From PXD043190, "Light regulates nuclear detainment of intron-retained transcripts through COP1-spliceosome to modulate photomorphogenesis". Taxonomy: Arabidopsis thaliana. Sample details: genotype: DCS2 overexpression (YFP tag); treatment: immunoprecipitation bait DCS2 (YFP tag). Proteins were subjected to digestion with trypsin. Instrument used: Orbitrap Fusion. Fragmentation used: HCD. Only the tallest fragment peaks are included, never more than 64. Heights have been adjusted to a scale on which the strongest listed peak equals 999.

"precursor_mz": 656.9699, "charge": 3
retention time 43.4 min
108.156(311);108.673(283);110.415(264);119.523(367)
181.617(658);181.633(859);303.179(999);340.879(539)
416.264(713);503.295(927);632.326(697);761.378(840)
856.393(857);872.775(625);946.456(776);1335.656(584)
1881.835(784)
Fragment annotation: {"303.179": "y3", "416.264": "y4", "503.295": "y5", "632.326": "y6", "761.378": "y7", "856.393": "y16²⁺", "946.456": "y9"}
Peptide candidates:
* GSLNNGDHVENAEESLAGR (90%)
Modified residues: none
Elemental formula: C78H125N27O33
Theoretical neutral mass: 1967.8933 Da
Precursor error: -2.8 ppm
Intensity explained: 52%
Bond coverage: 7 of 18
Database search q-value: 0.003
Measured neutral mass: 1967.888 Da
Peptide ends: one end was not made by the enzyme